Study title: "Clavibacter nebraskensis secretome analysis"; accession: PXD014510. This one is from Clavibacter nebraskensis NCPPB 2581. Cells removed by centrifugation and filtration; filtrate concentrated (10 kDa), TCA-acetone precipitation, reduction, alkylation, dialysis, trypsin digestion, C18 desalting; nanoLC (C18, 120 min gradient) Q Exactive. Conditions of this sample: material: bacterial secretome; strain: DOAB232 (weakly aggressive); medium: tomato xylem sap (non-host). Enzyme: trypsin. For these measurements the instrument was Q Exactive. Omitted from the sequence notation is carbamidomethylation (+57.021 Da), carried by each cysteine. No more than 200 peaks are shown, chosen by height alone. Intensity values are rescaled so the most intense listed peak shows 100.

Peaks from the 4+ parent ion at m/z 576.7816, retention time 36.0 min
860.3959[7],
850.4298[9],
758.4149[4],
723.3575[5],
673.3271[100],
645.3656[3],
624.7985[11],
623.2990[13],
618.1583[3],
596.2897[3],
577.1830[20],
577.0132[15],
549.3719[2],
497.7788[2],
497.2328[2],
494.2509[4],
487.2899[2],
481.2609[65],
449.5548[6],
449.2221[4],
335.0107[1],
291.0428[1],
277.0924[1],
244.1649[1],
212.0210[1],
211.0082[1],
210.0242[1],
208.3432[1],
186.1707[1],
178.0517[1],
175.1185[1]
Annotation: 175.1185 y1, 449.2221 y12 3+, 449.5548 y12 3+ 13C, 494.2509 y8 2+, 596.2897 y10 2+, 623.2990 y5, 624.7985 y11 2+, 673.3271 y12 2+, 850.4298 y7, 860.3959 b9
Putative peptide: AATCQVTGAVPGFGHNISHSHR
Match probability: 0.90
Theoretical neutral mass: 2303.0978 Da
Precursor mass error: -0.2 ppm
Matched intensity: 55%
Bonds covered: 8 of 21
Organism: Clavibacter nebraskensis
Precursor neutral mass: 2303.097 Da
Order taken from the database: A1-A9, F13-G14, N16-I17, S18-H21